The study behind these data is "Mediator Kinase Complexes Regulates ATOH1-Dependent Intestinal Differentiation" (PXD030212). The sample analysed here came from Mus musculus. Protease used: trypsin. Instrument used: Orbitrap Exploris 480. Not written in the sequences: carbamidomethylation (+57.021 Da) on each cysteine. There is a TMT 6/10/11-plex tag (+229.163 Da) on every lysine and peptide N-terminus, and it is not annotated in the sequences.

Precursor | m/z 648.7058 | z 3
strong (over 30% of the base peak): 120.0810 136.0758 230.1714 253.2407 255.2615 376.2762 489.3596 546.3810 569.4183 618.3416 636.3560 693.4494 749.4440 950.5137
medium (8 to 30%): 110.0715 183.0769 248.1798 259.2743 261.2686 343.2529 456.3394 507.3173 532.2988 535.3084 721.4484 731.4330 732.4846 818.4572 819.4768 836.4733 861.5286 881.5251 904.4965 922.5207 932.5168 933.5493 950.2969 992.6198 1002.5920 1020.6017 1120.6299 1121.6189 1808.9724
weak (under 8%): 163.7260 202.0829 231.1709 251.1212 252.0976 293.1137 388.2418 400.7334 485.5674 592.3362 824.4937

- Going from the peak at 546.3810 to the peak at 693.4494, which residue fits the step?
  The peaks are 147.0684 apart, matching phenylalanine (F) with residue mass 147.0684.

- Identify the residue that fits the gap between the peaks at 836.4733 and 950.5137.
  Spacing 114.0404 -> asparagine (N), residue mass 114.0429.

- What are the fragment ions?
  F immonium (120.0810) | int. SN (202.0829) | intact tag (230.1714) | y1 (376.2762) | b2 (388.2418) | y2 (489.3596) | a3 (507.3173) | b3 (535.3084) | y3 (546.3810) | b4-H2O (618.3416) | b4 (636.3560) | y4 (693.4494) | a5 (721.4484) | b5-H2O (731.4330) | b5 (749.4440) | b6-H2O (818.4572) | y5 (824.4937) | b6 (836.4733) | a7 (922.5207) | b7-H2O (932.5168) | b7 (950.5137) | b9 (1120.6299)

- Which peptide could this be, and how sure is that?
  1) GTFTISNLGMFGIK - very high, 99%

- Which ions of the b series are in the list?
  b2, b3, b4, b5, b6, b7 and b9.

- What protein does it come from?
  Dihydrolipoyllysine-residue acetyltransferase component of pyruvate dehydrogenase complex, mitochondrial (Dlat, Q8BMF4), residues 556 to 569.